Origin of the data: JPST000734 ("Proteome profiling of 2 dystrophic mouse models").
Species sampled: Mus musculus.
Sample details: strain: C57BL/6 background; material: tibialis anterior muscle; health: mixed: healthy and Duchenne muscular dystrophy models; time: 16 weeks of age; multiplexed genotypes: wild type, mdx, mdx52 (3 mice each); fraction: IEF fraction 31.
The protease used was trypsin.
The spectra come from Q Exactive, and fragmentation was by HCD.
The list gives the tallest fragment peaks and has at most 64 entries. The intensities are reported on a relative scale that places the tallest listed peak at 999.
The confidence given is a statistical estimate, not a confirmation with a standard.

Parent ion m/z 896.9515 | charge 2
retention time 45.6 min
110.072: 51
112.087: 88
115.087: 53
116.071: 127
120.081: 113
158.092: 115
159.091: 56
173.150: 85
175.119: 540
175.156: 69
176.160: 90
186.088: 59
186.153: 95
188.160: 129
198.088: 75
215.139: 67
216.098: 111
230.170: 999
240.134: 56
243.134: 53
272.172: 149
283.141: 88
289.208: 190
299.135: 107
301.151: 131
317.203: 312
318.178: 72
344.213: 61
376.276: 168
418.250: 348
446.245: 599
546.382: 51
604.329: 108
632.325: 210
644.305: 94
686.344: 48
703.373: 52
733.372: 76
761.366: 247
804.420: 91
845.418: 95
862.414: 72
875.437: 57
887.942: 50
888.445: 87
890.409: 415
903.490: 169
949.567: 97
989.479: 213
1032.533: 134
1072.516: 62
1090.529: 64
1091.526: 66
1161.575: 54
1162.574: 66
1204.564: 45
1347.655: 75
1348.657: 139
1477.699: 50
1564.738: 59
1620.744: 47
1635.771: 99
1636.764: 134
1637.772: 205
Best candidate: (tmt)-SEWEEVTNTAVE(me)R - high
Modified residues: a TMT 6/10/11-plex tag on the N-terminus and methylation on E12
Chemical formula: C74[13C]4H122N19[15N]O28
Calculated monoisotopic mass: 1791.8842 Da
Precursor error: +2.4 ppm
Explained intensity: 70%
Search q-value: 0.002
Source protein: Titin (Ttn, A2ASS6)
Residues: 17333-17345
Neutral mass: 1791.888 Da
Fragment matches: 175.119 (y1); 318.178 (y2); 703.373 (y6); 804.420 (y7); 903.490 (y8); 1032.533 (y9); 1161.575 (y10); 1347.655 (y11); 317.203 (b1); 446.245 (b2); 632.325 (b3); 761.366 (b4); 890.409 (b5); 989.479 (b6); 1090.529 (b7); 1204.564 (b8); 158.092 (y1-NH3); 301.151 (y2-NH3); 686.344 (y6-NH3); 1072.516 (b7-H2O); 289.208 (a1); 418.250 (a2); 604.329 (a3); 733.372 (a4); 862.414 (a5); 887.942 (parent-H2O^2+); 888.445 (parent-NH3^2+); 198.088 (int(TN-H2O)); 215.139 (int(VE(me)-CO)); 216.098 (int(TN)); 243.134 (int(VE(me))); 112.087 (imm R-NH3); 159.091 (imm W); 230.170 (cleaved tag); 1091.526 (b7 M+1); 1162.574 (y10 M+1)